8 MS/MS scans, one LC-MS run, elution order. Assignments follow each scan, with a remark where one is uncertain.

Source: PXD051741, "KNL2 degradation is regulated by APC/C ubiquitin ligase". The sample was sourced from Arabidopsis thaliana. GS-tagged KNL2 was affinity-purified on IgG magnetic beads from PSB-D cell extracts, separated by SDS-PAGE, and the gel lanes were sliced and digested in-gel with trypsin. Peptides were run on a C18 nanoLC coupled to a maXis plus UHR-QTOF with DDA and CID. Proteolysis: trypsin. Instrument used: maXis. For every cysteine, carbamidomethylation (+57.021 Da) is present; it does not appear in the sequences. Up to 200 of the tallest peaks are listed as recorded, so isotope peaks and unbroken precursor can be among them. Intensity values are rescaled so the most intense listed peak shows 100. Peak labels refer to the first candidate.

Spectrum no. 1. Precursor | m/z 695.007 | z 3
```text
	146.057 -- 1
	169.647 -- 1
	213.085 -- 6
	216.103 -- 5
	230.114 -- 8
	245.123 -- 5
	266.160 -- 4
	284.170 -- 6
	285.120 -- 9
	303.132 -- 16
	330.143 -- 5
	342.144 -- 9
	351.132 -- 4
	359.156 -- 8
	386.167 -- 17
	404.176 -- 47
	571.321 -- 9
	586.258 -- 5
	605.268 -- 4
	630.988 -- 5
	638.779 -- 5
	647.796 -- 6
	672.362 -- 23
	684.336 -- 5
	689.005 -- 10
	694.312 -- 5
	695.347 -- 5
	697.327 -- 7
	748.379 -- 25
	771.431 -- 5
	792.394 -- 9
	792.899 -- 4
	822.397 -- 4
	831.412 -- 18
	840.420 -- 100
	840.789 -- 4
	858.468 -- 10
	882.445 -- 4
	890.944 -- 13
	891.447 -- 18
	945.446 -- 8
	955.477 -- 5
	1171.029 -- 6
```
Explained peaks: 284.170 y_2, 571.321 y_5, 672.362 y_6, 771.431 y_7, 858.468 y_8, 748.379 y_15++, 840.420 y_17++, 890.944 y_18++, 303.132 b_3, 404.176 b_4, 266.160 y_2-H2O, 831.412 y_17-H2O++, 882.445 y_18-NH3++, 285.120 b_3-H2O, 386.167 b_4-H2O, 647.796 b_14-H2O++, 697.327 b_15-H2O++, 689.005 prec-H2O+++, 230.114 internal QT, 891.447 y_18++ iso1
Peptide call: SSQTPSPSHSASASVTSSLHK, fairly high
Mods: none | Explained intensity: 75%

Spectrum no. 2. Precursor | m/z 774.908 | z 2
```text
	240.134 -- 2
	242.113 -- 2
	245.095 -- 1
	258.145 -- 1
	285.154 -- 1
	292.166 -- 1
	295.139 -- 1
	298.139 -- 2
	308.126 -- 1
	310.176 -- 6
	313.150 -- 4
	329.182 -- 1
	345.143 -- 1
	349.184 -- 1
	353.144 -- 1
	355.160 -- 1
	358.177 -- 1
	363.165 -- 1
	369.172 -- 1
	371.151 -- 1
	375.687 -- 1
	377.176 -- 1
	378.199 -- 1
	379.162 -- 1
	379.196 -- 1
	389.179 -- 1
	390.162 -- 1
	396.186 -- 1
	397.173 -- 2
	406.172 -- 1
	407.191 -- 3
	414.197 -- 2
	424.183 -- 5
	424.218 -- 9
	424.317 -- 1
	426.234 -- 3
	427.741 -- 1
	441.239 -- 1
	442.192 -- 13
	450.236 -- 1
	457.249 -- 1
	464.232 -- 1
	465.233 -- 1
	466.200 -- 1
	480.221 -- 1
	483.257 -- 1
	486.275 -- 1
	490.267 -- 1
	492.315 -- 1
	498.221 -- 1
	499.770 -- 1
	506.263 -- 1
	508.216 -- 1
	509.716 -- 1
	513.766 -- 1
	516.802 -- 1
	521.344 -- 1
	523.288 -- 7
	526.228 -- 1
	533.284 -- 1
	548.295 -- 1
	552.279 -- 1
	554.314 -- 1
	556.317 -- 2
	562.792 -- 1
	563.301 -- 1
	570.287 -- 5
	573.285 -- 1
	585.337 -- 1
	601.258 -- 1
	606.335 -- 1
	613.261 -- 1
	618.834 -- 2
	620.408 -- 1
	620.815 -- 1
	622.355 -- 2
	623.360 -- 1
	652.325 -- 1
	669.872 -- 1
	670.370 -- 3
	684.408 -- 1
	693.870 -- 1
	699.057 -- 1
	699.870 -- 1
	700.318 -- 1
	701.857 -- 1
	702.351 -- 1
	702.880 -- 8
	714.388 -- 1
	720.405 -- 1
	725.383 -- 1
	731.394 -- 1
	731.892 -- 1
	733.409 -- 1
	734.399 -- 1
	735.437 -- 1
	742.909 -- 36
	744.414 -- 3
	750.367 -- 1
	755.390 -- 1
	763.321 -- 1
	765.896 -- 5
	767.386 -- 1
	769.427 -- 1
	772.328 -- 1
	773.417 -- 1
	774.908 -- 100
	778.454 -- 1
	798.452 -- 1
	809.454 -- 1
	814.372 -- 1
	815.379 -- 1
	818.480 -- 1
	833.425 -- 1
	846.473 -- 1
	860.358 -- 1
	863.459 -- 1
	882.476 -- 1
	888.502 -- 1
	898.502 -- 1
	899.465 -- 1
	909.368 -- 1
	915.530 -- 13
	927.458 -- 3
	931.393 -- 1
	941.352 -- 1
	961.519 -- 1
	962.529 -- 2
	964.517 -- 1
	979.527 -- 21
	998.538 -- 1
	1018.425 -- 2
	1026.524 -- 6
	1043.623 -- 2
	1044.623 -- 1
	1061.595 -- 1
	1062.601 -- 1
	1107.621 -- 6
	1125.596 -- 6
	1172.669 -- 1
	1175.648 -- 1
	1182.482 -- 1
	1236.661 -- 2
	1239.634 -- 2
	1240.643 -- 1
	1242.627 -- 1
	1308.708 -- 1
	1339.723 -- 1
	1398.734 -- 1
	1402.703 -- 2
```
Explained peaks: 310.176 y_2, 424.218 y_3, 523.288 y_4, 622.355 y_5, 735.437 y_6, 882.476 y_7, 979.527 y_8, 490.267 y_8++, 1107.621 y_9, 554.314 y_9++, 1236.661 y_10, 618.834 y_10++, 702.880 y_12++, 731.394 y_13++, 242.113 b_3, 313.150 b_4, 442.192 b_5, 570.287 b_6, 814.372 b_8, 927.458 b_9, 464.232 b_9++, 1026.524 b_10, 513.766 b_10++, 1125.596 b_11, 563.301 b_11++, 1239.634 b_12, 1402.703 b_13, 701.857 b_13++, 292.166 y_2-H2O, 407.191 y_3-NH3, 506.263 y_4-NH3, 818.480 y_7-CH4SO, 915.530 y_8-CH4SO, 1043.623 y_9-CH4SO, 1172.669 y_10-CH4SO, 693.870 y_12-H2O++, 295.139 b_4-H2O, 424.183 b_5-H2O, 552.279 b_6-H2O, 863.459 b_9-CH4SO, 962.529 b_10-CH4SO, 1061.595 b_11-CH4SO, 285.154 a_4, 414.197 a_5, 899.465 a_9, 998.538 a_10, 742.909 prec-CH4SO++, 765.896 prec-H2O++, 774.908 prec++, 240.134 internal EK-H2O, 245.095 internal PM[Oxidation], 258.145 internal EK, 298.139 internal PAE, 329.182 internal AEK, 355.160 internal GPAE, 358.177 internal PM[Oxidation]I, 426.234 internal PAEK, 457.249 internal PM[Oxidation]IV, 486.275 internal KPM[Oxidation]I, 556.317 internal PM[Oxidation]IVV, 623.360 y_5 iso1, 731.892 y_13++ iso1, 815.379 b_8 iso1, 1044.623 y_9-CH4SO iso1, 1062.601 b_11-CH4SO iso1, 1240.643 b_12 iso1
Peptide call: SGPAEKPM[Oxidation]IVVNYK, high
Mods: oxidation on M8 | Explained intensity: 84% | Source protein: Heat shock 70 kDa protein 3 (HSP70-3, O65719)

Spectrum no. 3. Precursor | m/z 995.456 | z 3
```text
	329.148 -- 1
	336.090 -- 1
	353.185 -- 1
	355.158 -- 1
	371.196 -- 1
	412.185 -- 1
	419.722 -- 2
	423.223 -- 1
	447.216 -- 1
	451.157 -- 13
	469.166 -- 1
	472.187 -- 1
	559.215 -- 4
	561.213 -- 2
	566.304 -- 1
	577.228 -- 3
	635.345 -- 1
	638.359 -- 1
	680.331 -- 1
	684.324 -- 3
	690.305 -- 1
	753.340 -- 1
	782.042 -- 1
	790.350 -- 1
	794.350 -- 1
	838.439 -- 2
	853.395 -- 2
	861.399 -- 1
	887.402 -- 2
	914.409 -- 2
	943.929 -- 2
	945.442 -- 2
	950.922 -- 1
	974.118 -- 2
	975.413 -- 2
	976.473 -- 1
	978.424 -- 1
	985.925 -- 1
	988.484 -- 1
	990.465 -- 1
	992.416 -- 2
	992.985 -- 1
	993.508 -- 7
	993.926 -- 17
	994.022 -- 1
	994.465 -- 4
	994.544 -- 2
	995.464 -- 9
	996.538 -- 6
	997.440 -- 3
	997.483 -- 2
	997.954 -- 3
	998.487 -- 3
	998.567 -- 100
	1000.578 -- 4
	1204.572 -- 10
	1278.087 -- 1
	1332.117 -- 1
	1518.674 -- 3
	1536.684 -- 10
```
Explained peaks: 447.216 y_9++, 684.324 y_13++, 1204.572 y_23++, 1278.087 y_24++, 329.148 b_3, 577.228 b_5, 1518.674 b_14, 412.185 b_4-H2O, 559.215 b_5-H2O, 974.118 prec-CH4SO+++, 995.464 prec+++
Peptide call: DVNTM[Oxidation]PGPTQNM[Oxidation]LSVPYDVSSGGGVHHR, low

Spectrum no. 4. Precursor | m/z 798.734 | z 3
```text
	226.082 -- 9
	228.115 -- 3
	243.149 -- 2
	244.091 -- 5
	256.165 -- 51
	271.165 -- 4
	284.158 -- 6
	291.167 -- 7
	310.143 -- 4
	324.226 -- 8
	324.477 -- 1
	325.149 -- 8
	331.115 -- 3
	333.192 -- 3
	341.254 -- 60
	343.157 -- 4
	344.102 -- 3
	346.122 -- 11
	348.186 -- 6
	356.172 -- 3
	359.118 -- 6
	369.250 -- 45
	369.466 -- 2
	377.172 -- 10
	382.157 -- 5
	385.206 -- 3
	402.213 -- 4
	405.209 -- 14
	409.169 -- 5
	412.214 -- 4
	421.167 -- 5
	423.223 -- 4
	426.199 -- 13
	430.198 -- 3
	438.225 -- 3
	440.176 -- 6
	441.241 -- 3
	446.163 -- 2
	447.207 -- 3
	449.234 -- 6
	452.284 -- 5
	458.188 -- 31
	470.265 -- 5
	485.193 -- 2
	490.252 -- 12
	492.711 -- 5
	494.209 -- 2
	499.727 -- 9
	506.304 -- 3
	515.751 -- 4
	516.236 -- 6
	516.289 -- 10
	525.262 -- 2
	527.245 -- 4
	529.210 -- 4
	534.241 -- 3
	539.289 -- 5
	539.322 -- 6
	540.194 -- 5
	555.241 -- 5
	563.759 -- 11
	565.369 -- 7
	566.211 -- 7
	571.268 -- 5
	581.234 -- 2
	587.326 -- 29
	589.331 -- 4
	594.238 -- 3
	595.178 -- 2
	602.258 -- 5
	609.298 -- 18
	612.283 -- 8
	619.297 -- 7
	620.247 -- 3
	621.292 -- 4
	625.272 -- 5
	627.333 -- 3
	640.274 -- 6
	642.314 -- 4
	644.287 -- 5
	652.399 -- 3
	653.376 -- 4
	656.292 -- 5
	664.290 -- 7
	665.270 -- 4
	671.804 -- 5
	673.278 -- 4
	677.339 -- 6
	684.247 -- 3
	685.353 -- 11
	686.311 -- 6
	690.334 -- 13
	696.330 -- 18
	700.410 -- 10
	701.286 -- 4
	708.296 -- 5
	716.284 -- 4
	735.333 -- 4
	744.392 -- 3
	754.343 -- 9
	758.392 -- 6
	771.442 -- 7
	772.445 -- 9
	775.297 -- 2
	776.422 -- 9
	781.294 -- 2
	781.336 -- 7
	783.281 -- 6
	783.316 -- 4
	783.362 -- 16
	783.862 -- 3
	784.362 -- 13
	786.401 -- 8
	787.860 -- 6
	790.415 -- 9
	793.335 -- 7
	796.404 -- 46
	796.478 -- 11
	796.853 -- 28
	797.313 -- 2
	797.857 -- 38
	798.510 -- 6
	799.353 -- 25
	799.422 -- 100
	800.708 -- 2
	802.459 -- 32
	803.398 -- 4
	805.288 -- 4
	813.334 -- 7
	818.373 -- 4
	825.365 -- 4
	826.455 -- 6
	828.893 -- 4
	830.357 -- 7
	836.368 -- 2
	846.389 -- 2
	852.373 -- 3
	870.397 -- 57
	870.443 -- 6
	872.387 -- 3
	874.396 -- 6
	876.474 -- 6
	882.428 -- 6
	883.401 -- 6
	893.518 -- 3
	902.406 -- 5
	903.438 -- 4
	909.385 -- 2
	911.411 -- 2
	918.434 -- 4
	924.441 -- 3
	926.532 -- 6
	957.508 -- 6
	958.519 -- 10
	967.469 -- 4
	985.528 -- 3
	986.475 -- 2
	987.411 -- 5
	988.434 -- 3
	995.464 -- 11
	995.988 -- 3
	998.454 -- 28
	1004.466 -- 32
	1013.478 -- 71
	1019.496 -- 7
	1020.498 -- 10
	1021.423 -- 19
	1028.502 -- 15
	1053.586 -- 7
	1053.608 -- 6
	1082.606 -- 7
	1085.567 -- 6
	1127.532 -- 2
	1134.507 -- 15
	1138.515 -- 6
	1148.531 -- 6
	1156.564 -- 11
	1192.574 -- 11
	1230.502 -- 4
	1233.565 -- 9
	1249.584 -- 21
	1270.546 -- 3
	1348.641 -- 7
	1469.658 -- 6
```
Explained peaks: 291.167 y_3, 405.209 y_4, 609.298 y_6, 696.330 y_7, 783.362 y_8, 870.397 y_9, 998.454 y_10, 499.727 y_10++, 563.759 y_11++, 1469.658 y_14, 735.333 y_14++, 1013.478 y_20++, 256.165 b_3, 369.250 b_4, 565.369 b_6, 652.399 b_7, 1053.586 b_11, 555.241 y_11-NH3++, 1004.466 y_20-H2O++, 341.254 a_4, 284.158 internal PVS, 784.362 y_8 iso1
Peptide call: LAAIPVSSSVQTNQQSSSGFNSGK, high
Mods: none | Explained intensity: 29%

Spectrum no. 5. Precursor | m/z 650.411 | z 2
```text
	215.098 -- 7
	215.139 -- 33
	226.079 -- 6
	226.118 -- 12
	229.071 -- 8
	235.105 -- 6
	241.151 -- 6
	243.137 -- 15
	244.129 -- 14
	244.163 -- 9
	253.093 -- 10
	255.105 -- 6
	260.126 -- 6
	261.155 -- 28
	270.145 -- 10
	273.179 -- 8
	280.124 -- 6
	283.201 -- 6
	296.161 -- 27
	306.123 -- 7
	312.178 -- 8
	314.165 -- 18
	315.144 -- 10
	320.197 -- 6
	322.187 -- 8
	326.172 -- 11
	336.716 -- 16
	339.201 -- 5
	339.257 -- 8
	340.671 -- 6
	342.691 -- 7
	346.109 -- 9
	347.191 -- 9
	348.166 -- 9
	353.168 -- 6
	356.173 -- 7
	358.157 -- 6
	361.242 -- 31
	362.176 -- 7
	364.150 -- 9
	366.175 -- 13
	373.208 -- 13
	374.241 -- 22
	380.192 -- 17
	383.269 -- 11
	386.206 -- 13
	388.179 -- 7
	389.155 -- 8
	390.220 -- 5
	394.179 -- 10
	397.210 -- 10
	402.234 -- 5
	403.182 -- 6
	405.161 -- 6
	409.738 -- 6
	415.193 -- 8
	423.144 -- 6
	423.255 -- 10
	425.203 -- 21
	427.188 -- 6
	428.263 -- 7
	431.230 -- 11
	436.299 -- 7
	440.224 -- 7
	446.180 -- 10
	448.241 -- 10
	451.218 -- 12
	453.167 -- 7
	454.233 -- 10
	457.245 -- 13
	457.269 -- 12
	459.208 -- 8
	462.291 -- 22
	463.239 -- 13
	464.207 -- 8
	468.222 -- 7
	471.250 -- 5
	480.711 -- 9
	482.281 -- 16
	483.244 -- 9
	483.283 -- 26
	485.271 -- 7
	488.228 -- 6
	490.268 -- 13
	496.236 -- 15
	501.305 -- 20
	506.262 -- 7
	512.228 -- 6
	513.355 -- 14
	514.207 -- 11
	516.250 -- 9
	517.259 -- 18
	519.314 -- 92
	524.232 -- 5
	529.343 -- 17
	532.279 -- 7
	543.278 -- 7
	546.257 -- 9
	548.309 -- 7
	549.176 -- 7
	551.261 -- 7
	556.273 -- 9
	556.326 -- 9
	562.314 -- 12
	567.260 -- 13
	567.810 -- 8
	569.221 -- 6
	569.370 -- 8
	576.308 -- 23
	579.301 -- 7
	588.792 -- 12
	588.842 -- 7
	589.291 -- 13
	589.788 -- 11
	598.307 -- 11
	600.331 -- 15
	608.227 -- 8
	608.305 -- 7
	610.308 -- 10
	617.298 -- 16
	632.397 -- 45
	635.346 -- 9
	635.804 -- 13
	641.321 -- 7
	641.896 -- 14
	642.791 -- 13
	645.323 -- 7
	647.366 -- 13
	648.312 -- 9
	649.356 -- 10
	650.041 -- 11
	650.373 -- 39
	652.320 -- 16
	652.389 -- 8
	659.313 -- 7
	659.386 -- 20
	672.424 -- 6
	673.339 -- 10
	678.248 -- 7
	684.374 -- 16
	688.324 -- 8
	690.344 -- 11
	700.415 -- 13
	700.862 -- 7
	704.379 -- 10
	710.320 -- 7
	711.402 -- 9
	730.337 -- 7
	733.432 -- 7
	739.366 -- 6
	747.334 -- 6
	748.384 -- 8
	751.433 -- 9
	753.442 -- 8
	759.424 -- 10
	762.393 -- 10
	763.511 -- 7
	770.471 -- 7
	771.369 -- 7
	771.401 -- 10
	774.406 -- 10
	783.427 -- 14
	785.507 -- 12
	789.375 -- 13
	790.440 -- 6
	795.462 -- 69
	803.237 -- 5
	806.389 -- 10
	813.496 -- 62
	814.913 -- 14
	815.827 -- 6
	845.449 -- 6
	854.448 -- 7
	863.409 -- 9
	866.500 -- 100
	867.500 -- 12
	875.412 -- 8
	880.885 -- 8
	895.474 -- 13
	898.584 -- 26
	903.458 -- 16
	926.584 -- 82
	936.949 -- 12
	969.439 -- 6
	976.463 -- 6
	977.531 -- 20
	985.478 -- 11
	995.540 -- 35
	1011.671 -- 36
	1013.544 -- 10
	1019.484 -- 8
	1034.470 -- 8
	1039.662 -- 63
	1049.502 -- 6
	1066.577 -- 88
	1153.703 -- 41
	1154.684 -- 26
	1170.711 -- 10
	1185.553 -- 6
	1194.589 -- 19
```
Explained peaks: 261.155 y_2, 374.241 y_3, 490.268 b_4, 700.415 b_6, 813.496 b_7, 926.584 b_8, 1039.662 b_9, 1153.703 b_10, 244.129 y_2-NH3, 785.507 a_7, 898.584 a_8, 1011.671 a_9, 641.896 prec-NH3++
Peptide call: YGLRPILLLNK, high
Mods: none | Explained intensity: 16%

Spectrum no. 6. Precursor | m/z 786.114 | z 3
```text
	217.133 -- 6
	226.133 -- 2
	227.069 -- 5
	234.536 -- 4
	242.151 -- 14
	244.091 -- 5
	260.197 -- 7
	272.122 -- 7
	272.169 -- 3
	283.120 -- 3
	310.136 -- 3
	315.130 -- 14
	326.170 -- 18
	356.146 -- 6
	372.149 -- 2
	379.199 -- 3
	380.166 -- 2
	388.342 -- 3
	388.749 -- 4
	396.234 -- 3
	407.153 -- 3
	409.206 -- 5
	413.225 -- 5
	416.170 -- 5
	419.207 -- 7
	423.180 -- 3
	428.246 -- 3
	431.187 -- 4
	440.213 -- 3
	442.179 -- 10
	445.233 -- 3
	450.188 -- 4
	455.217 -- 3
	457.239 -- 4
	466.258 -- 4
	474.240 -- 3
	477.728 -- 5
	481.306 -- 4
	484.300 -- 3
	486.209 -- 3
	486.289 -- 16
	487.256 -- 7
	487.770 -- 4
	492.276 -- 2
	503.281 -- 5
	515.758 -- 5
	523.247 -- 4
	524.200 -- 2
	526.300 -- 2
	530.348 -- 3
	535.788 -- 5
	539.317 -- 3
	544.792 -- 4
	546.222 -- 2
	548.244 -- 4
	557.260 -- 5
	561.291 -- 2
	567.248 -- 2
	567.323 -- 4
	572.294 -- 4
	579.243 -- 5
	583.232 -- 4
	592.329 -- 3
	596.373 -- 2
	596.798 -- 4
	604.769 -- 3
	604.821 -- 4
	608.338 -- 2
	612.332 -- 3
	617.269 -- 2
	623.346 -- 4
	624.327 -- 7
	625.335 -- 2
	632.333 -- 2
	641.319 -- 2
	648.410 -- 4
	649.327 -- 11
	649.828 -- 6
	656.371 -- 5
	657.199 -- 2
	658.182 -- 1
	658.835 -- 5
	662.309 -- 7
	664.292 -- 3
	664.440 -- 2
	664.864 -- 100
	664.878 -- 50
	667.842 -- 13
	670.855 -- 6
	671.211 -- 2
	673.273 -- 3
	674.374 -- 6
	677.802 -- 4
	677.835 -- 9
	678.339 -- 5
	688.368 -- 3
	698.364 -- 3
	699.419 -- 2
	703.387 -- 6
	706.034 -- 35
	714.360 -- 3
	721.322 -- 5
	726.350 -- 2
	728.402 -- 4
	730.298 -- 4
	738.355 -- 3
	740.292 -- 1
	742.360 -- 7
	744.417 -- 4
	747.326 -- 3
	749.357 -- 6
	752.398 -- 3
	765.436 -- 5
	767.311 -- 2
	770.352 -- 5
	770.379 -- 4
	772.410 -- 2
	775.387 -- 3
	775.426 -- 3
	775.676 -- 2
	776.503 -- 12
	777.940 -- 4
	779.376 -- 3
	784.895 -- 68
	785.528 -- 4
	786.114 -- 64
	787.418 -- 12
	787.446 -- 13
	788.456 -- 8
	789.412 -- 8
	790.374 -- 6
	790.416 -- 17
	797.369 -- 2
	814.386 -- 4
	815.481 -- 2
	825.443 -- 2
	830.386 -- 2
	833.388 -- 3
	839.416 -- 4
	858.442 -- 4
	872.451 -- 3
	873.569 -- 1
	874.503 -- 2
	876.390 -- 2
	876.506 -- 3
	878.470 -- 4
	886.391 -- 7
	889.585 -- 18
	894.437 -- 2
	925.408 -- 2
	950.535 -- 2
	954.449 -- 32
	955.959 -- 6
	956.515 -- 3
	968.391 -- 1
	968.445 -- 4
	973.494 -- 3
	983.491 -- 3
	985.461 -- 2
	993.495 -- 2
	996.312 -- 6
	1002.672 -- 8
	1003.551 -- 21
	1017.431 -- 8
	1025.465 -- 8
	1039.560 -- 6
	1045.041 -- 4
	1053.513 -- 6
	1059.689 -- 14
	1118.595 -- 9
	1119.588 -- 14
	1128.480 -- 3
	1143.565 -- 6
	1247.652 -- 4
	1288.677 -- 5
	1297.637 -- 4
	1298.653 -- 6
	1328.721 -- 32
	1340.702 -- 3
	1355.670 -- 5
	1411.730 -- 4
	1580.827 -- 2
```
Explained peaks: 260.197 y_2, 486.289 y_4, 623.346 y_5, 752.398 y_6, 839.416 y_7, 954.449 y_8, 477.728 y_8++, 1053.513 y_9, 1297.637 y_11, 649.327 y_11++, 677.835 y_12++, 1580.827 y_14, 226.133 b_4++, 776.503 b_7, 388.749 b_7++, 889.585 b_8, 1002.672 b_9, 1059.689 b_10, 530.348 b_10++, 217.133 b_4-H2O++, 786.114 prec+++, 649.828 y_11++ iso1, 678.339 y_12++ iso1
Peptide call: KPPQLLVLLGPFVDSEHPEIK, high
Mods: none | Explained intensity: 20%

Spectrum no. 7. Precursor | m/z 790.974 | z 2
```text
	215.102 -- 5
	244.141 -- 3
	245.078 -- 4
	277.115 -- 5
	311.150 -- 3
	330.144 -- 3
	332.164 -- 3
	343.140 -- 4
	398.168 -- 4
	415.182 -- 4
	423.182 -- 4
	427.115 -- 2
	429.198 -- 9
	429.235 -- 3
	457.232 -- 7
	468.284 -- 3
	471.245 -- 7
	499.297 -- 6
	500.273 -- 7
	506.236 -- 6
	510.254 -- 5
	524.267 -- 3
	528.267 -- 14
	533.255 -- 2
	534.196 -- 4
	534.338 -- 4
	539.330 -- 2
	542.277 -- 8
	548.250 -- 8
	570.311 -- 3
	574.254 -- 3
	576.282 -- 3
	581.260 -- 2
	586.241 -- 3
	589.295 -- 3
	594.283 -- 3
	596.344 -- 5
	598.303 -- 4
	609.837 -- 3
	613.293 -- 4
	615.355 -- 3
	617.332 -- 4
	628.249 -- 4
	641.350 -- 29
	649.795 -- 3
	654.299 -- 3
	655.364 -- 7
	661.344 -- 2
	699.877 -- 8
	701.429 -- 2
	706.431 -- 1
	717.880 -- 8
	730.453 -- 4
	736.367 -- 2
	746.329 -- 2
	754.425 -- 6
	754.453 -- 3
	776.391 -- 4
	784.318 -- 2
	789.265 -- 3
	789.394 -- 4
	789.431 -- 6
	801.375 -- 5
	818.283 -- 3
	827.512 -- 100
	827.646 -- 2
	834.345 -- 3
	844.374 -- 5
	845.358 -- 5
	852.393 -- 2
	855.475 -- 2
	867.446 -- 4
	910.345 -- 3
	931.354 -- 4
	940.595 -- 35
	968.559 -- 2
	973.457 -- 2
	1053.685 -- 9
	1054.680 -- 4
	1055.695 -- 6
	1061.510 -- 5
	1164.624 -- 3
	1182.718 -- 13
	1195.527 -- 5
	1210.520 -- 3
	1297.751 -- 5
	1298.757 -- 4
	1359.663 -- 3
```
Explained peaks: 534.338 y_4, 730.453 y_6, 827.512 y_7, 940.595 y_8, 1053.685 y_9, 1182.718 y_10, 1297.751 y_11, 528.267 b_5, 641.350 b_6, 754.425 b_7, 510.254 b_5-H2O, 500.273 a_5, 215.102 internal VD, 245.078 internal DE, 457.232 internal IVDE, 471.245 internal DEIL, 1054.680 y_9 iso1, 1298.757 y_11 iso1
Peptide call: AIVDEILPPVFLVR, high
Mods: none | Explained intensity: 50%

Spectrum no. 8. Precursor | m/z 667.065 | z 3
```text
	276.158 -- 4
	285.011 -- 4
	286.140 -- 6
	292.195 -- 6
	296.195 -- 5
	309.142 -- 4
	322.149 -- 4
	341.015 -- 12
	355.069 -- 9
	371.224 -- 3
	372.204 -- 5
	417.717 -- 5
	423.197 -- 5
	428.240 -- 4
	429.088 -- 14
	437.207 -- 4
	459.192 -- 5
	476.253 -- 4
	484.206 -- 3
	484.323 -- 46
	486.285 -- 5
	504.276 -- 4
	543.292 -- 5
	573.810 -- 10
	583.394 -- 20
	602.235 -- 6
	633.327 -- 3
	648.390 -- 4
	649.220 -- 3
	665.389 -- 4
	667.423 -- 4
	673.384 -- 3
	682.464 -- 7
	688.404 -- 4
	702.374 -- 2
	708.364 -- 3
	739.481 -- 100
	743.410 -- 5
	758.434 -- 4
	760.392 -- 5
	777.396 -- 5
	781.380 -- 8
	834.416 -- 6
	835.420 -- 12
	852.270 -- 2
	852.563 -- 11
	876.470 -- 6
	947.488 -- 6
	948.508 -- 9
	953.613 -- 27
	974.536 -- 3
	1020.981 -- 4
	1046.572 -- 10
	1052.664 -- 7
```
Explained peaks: 484.323 y_4, 583.394 y_5, 292.195 y_5++, 682.464 y_6, 739.481 y_7, 852.563 y_8, 953.613 y_9, 1052.664 y_10, 834.416 b_8, 947.488 b_9, 1046.572 b_10, 296.195 internal VVP
Peptide call: VASGLFCVLVTLGVVPVIR, fairly high
Mods: only the fixed ones | Explained intensity: 54%